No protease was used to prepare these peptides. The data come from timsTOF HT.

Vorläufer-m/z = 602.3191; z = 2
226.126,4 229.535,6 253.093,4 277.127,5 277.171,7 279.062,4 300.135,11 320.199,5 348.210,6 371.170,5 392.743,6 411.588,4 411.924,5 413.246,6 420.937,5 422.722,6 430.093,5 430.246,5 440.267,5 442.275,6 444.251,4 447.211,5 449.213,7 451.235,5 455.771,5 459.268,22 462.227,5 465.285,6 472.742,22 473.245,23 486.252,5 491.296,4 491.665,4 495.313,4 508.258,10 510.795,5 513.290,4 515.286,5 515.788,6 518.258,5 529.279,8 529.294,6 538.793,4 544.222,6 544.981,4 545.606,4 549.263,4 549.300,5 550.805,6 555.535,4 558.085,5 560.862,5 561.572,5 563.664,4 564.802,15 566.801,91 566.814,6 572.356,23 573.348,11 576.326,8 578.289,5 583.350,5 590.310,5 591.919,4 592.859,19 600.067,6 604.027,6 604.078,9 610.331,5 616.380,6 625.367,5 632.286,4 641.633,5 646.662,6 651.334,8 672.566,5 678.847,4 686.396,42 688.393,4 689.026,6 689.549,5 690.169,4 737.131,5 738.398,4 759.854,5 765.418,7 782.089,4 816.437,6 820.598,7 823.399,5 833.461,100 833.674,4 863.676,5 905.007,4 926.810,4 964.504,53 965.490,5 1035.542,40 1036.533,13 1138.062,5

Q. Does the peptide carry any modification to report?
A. No reportable modification.

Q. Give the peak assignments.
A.
459.27 → y4
572.36 → y5 +I
686.40 → y6 +N
833.46 → y7 +F
964.50 → y8 +M
1035.54 → y9 +A
566.80 → y10++ +P
371.17 → b4
632.29 → b6 +FN
451.24 → b8++ +IR
508.26 → b9++ +N
564.80 → b10++ +I
816.44 → y7-NH3

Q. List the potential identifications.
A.
  APAMFNIRNIG 99%

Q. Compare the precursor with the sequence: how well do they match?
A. Against the calculated m/z of 602.3188, the error is +0.5 ppm.

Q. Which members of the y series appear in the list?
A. y4, y5, y6, y7, y8, y9 and y10.